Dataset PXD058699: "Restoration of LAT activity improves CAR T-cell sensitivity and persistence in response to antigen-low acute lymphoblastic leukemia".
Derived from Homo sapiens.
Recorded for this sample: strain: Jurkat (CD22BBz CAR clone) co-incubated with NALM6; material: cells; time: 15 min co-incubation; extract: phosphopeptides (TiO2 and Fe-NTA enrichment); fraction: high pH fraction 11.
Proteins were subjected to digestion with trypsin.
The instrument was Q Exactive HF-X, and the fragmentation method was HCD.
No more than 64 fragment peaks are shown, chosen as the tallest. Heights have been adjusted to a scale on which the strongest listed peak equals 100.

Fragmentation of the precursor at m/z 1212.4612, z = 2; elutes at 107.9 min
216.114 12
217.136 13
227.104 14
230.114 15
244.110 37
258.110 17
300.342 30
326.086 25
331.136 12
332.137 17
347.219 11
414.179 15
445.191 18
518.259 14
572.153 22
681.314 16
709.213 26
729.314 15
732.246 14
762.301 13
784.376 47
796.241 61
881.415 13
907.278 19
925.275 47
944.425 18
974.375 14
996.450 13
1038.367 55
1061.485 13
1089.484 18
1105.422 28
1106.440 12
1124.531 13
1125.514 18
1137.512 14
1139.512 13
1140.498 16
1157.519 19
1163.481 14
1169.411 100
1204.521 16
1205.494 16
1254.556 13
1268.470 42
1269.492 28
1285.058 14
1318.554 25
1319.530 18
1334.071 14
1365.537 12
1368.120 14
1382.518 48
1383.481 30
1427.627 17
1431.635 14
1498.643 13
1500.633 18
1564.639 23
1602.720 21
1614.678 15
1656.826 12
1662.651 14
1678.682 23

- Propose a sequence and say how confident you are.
  GWSTSENS[Phospho]LNVMLESHMDC[Carbamidomethyl]M[Oxidation] - good; or GWSTSENS[Phospho]LNVMLESHM[Oxidation]DC[Carbamidomethyl]M - speculative
These differ only in where the modification sits.

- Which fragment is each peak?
  y9: 1169.411
y6: 796.241
y8: 1038.367
y11: 1382.518
y7: 925.275
y10: 1268.470
b2: 244.110
y5: 709.213
y2: 326.086
y13-98: 1564.639
y14-98: 1678.682
y4: 572.153
y7-18: 907.278
b11-98: 1157.519
b9-98: 944.425
b4-18: 414.179
y8-64: 974.375
y6-64: 732.246
p-98^2: 1163.481
b7: 762.301
b3: 331.136
a2: 216.114

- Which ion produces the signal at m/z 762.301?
  m/z 762.301 corresponds to b7, i.e. the first 7 residues (GWSTSEN), charge 1+.

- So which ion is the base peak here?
  What appears at m/z 1169.411 is y9, namely the last 9 residues (MLESHMDCM), charge 1+.

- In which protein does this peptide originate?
  Histone chaperone ASF1A (ASF1A, Q9Y294), residues 185 to 204.